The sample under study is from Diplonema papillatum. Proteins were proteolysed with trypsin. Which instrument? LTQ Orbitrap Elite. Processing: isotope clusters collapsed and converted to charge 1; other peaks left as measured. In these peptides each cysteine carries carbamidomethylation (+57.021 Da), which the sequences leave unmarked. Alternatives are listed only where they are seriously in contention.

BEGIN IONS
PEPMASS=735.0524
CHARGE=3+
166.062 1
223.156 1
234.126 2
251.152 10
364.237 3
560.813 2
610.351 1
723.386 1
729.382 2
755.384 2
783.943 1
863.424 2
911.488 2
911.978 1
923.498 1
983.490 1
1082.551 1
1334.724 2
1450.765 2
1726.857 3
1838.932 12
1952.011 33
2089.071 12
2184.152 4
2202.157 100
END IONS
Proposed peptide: LHLLTDGRDVVDGTSIEYAK as its M+1 isotope
Confidence in the match: very likely
PTMs: none
Formula: C96H156N26O33
Theoretical neutral mass: 2201.1328 Da
Matched intensity: 89%
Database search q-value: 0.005
Protein match: phosphoglycerate mutase (2,3-diphosphoglycerate-independent) (A0A0B6VPU9)
Measured neutral mass: 2202.135 Da (M+1 peak)
Order taken from the database: T5-D6, G7-V10, G13-K20
Identified fragments:
1082.551	y_10
755.384	y_14²⁺
863.424	y_16²⁺
1838.932	y_17
1952.011	y_18
2089.071	y_19
251.152	b_2
364.237	b_3
560.813	b_10²⁺
610.351	b_11²⁺
1334.724	b_12
223.156	a_2
2202.157	prec